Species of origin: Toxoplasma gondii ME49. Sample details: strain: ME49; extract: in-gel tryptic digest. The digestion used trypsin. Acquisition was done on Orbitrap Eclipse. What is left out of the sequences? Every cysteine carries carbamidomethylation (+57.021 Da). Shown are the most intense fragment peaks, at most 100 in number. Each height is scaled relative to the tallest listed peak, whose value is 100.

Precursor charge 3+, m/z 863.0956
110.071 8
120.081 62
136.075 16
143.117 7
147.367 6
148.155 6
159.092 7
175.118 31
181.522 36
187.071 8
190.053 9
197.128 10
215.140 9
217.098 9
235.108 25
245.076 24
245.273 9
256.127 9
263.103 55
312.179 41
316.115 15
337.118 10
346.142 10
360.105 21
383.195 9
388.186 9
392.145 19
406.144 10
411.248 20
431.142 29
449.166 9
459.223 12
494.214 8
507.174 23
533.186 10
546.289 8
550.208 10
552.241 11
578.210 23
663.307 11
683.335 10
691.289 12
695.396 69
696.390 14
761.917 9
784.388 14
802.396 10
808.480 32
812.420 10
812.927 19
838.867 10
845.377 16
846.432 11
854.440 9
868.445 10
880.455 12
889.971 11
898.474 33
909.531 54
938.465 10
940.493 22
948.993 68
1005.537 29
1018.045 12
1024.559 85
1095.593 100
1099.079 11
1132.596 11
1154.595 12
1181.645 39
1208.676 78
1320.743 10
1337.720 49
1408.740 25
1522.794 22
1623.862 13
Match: FDEDALTATTNAELADTLGNLVHR
Confidence: 0.99
PTMs: none; Formula: C110H175N31O41; Precursor error: +3.4 ppm; Taxon: Toxoplasma gondii; Observed mass: 2586.265 Da; Residues the ladder does not order: F1-D2, A8-T9, G19-L21
Explained peaks: {"y1": 175.118, "y2": 312.179, "y3": 411.248, "y6": 695.396, "y7": 808.480, "y8": 909.531, "y9": 1024.559, "y10": 1095.593, "y11": 1208.676, "y12": 1337.720, "y13": 1408.740, "y14": 1522.794, "y15": 1623.862, "y15++": 812.420, "y17++": 898.474, "y18++": 948.993, "y19++": 1005.537, "b2": 263.103, "b3": 392.145, "b4": 507.174, "b5": 578.210, "b6": 691.289, "y16-NH3++": 854.440, "y18-NH3++": 940.493, "b8-H2O": 845.377, "a2": 235.108, "DA internal": 187.071, "LT-H2O internal": 197.128, "LT internal": 215.140, "DE internal": 245.076, "EDA internal": 316.115, "DED internal": 360.105, "ATTN internal": 388.186, "DEDA internal": 431.142, "H immonium": 110.071, "F immonium": 120.081}